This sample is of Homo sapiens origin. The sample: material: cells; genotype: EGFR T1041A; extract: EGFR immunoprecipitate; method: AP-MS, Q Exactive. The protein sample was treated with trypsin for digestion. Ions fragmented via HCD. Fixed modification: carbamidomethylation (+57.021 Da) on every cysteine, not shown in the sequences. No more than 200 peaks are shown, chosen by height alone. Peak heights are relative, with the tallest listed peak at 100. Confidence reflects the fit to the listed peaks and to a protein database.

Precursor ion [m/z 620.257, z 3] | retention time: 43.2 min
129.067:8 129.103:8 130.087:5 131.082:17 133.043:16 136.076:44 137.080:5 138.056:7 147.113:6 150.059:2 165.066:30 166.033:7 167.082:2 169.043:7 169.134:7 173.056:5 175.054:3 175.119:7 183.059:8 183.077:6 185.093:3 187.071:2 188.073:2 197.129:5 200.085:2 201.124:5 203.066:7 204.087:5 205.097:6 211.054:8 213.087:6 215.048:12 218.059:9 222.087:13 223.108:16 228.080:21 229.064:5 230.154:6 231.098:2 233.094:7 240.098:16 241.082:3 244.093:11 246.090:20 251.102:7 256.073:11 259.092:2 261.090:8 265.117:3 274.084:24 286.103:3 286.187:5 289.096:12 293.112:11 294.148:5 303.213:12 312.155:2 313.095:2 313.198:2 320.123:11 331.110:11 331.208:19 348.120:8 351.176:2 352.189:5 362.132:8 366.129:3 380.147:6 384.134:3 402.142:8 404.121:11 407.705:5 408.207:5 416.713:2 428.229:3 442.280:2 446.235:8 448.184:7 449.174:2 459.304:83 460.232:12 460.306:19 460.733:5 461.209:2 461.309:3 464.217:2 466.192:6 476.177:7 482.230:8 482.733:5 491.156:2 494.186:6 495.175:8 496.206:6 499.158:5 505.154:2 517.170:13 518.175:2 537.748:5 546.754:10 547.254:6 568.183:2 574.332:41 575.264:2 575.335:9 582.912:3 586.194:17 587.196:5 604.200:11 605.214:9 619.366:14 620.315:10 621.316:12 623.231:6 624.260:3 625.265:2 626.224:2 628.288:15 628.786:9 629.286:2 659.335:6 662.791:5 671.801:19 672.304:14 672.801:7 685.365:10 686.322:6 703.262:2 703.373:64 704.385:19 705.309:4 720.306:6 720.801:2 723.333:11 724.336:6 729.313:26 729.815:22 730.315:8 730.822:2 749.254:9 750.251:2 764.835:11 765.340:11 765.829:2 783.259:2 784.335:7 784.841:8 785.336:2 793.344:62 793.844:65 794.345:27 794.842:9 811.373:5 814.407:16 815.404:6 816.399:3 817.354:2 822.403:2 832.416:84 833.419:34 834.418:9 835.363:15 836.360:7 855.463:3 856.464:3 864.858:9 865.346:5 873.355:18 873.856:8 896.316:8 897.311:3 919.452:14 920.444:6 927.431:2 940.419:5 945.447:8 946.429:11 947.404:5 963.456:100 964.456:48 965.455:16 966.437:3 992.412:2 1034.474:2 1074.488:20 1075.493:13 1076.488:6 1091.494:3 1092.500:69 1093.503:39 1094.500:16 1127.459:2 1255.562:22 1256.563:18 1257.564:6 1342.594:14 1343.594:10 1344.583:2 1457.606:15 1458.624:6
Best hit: [Acetyl]-ACGADSYEMEEDGVRK
Match confidence: 99%
Modified residues: acetylation on the N-terminus; Theoretical neutral mass: 1857.7509 Da; Bond coverage: 14 of 15; Source protein: Epidermal growth factor receptor (EGFR, P00533); Protein positions: 310-325; Taxon: Homo sapiens; Residues whose order the peaks leave open: G13-V14
Fragment ions:
int(GA)	129.067
y1-H2O	129.103
y1-NH3	130.087
immonium C(cam)	133.043
immonium Y	136.076
immonium Y iso1	137.080
y1	147.113
int(DG)	173.056
int(AD)	187.071
int(DS)	203.066
int(CG)	218.059
int(SY-CO)	223.108
y4^2+	230.154
int(EE-CO)	231.098
int(EM-CO)	233.094
int(EE-H2O)	241.082
int(GAD)	244.093
a2	246.090
int(SY)	251.102
b2-H2O	256.073
int(EE)	259.092
int(EM)	261.090
int(YE-CO)	265.117
b2	274.084
y2-NH3	286.187
int(CGA)	289.096
int(YE)	293.112
y2	303.213
b3-H2O	313.095
int(GVR)	313.198
b3	331.110
int(DSY-H2O)	348.120
y6^2+	352.189
int(SYE-H2O)	362.132
int(DSY)	366.129
int(SYE)	380.147
b4-H2O	384.134
b4	402.142
int(CGAD)	404.121
y7-H2O^2+	407.705
y7-H2O^2+ iso1	408.207
y7^2+	416.713
y4-NH3	442.280
y4	459.304
y4 iso1	460.306
y4 iso2	461.309
y8^2+	482.230
y8^2+ iso1	482.733
int(DSYE)	495.175
b5-H2O	499.158
b5	517.170
b5 iso1	518.175
y9-H2O^2+	537.748
y9^2+	546.754
y9^2+ iso1	547.254
y5	574.332
y5 iso1	575.335
b6-H2O	586.194
b6-H2O iso1	587.196
b6	604.200
y10^2+	628.288
y10^2+ iso1	628.786
y10^2+ iso2	629.286
y11-H2O^2+	662.791
y11^2+	671.801
y11^2+ iso1	672.304
y11^2+ iso2	672.801
y6-H2O	685.365
y6	703.373
y12-H2O^2+	720.306
y12-H2O^2+ iso1	720.801
y12^2+	729.313
y12^2+ iso1	729.815
y12^2+ iso2	730.315
y12^2+ iso3	730.822
b7-H2O	749.254
b7-H2O iso1	750.251
y13^2+	764.835
y13^2+ iso1	765.340
y14-H2O^2+	784.335
y14-NH3^2+	784.841
y14-NH3^2+ iso1	785.336
y14^2+	793.344
y14^2+ iso1	793.844
y14^2+ iso2	794.345
y14^2+ iso3	794.842
y7-H2O	814.407
y7-H2O iso1	815.404
y7	832.416
y7 iso1	833.419
y7 iso2	834.418
y15-NH3^2+	864.858
y15^2+	873.355
y15^2+ iso1	873.856
b8	896.316
b8 iso1	897.311
y8-H2O	945.447
y8-NH3	946.429
y8	963.456
y8 iso1	964.456
y8 iso2	965.455
y9-H2O	1074.488
y9-H2O iso1	1075.493
y9-H2O iso2	1076.488
y9	1092.500
y9 iso1	1093.503
y9 iso2	1094.500
y10	1255.562
y10 iso1	1256.563
y10 iso2	1257.564
y11	1342.594
y11 iso1	1343.594
y12	1457.606